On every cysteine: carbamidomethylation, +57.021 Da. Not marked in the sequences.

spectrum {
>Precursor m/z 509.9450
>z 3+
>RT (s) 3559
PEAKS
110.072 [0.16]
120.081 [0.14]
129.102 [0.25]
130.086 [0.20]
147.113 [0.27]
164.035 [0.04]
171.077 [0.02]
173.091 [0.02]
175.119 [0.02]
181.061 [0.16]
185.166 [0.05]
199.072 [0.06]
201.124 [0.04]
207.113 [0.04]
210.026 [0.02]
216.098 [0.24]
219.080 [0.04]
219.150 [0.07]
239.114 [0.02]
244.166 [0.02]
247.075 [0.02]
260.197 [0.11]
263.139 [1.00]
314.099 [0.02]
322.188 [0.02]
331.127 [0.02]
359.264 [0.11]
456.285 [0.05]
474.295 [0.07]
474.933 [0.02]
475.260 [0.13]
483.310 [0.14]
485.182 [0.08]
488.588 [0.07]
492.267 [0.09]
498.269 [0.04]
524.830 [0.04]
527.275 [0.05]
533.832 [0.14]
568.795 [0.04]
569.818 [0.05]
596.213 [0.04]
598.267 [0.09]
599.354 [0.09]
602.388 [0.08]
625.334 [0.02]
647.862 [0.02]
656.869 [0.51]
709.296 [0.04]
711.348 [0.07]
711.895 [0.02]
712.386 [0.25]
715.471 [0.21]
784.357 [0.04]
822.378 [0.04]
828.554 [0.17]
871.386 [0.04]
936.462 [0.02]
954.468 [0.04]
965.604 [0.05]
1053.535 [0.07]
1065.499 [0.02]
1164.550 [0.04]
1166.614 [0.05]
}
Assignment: SQN[+0.9840]MTHIIKDVIK 0.99
Mods: deamidation on N3 | Chemical formula: C66H114N18O21S | Error: +0.3 ppm | Intensity explained: 55% | Taxon: Homo sapiens | Precursor neutral mass: 1526.813 Da
Identified fragments: y(1) +K = 147.113, y(2) +I = 260.197, y(3) +V = 359.264, y(4) +D = 474.295, y(5) +K = 602.388, y(6) +I = 715.471, y(7) +I = 828.554, y(8) 2+ +H = 483.310, y(9) 2+ +T = 533.832, y(10) 2+ +M = 599.354, y(11) 2+ +N[+0.9840] = 656.869, b(2) +SQ = 216.098, b(3) +N[+0.9840] = 331.127, y(1)-H2O = 129.102, y(1)-NH3 = 130.086, y(4)-H2O = 456.285, y(9)-H2O 2+ = 524.830, y(11)-H2O 2+ = 647.862, y(12)-H2O 2+ = 711.895, y(12)-NH3 2+ = 712.386, b(2)-NH3 = 199.072, b(3)-NH3 = 314.099, N[+0.9840]M-CO internal = 219.080, TH internal = 239.114, N[+0.9840]M internal = 247.075, N[+0.9840]MTH internal = 485.182, Imm-H = 110.072

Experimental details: Species of origin: Homo sapiens. Conditions of this sample: material: lung tissue; clinical group: adjacent non-malignant lung tissue; method: nanoLC-MS/MS, Q Exactive Plus, data-dependent, label-free. Fragmentation was done with HCD.